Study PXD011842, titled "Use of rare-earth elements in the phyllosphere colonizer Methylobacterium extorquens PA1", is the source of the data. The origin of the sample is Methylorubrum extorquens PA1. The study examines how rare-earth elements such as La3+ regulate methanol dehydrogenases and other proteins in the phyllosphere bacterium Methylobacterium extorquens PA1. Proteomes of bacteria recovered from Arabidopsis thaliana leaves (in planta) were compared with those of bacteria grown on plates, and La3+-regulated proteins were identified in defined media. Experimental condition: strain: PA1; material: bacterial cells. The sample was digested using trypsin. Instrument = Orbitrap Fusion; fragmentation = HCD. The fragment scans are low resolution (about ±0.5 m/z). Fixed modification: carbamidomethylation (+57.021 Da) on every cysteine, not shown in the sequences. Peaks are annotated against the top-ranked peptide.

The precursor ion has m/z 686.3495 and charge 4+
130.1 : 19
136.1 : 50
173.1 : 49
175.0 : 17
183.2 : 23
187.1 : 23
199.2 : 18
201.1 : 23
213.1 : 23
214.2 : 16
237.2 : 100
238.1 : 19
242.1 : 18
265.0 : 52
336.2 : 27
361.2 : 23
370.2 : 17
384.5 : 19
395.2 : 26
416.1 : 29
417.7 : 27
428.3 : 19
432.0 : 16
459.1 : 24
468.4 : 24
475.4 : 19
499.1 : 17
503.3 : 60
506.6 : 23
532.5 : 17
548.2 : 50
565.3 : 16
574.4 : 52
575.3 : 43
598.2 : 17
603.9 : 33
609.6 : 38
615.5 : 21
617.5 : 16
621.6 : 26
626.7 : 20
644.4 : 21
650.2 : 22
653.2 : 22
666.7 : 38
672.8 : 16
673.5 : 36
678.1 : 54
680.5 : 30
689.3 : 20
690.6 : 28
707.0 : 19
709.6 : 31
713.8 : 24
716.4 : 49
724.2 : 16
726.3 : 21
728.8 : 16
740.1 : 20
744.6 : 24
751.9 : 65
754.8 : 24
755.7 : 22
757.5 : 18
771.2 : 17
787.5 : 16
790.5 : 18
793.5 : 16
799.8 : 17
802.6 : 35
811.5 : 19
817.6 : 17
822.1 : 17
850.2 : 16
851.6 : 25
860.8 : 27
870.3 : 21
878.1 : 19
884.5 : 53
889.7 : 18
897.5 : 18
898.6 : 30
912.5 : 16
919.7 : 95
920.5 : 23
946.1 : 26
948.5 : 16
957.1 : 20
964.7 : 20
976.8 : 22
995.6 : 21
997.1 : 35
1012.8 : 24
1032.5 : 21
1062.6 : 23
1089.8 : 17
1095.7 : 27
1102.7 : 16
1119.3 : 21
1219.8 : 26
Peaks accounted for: a2 (237.2) | y17²⁺ (919.7) | y14²⁺ (751.9) | y4 (503.3) | y5 (574.4) | b2 (265.0) | Imm-Y (136.1) | y13²⁺ (716.4) | y11²⁺ (609.6) | y6 (673.5) | y7 or y15²⁺ (802.6) | b3 (336.2) | y20²⁺ (1062.6) | y2 (361.2) | b10 (976.8) | y21²⁺ (1119.3) | y8 (889.7) | y10 (1089.8) | y1 (175.0)
Best candidate: TYAAVINTAAYTAVDKAESEVAAAWR
How sure: 0.99
Modified residues: none
Calculated monoisotopic mass: 2741.3661 Da
Bonds covered: 16 of 25
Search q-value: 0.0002
Taxon: Methylorubrum extorquens
Order not fixed by the main ion series: T1-Y2, A4-V5, N7-A9, Y11-T12, V14-D15, A17-E18, S19-E20